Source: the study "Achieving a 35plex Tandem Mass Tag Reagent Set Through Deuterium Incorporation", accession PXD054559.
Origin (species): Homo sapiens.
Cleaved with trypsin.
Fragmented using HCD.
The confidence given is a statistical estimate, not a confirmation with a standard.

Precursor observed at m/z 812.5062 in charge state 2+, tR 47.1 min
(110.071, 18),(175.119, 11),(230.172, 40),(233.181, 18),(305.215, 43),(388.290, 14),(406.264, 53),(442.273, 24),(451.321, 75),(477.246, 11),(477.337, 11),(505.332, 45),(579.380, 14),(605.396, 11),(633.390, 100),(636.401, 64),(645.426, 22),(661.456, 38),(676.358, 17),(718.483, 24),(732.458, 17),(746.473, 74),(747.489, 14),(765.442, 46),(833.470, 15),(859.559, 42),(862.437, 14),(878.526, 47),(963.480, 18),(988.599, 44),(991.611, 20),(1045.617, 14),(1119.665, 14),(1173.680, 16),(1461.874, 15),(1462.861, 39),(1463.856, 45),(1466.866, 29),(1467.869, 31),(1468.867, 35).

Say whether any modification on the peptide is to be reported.
Yes, it has a TMTpro tag on the N-terminus and a TMTpro tag on K9.

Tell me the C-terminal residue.
That is lysine (K).

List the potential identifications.
1. (+304.21)-TVQILEGQK(+304.21), 90%

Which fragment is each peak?
305.215 is whole tag; 406.264 is b_1; 451.321 is y_1; 477.337 is a_2; 505.332 is b_2; 579.380 is y_2; 605.396 is a_3; 633.390 is b_3; 636.401 is y_3; 718.483 is a_4; 746.473 is b_4; 765.442 is y_4; 859.559 is b_5; 878.526 is y_5; 988.599 is b_6; 991.611 is y_6; 1045.617 is b_7; 1119.665 is y_7; 1173.680 is b_8

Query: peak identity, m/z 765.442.
m/z 765.442 is due to y_4, that is, the last 4 residues (EGQK), charge 1+.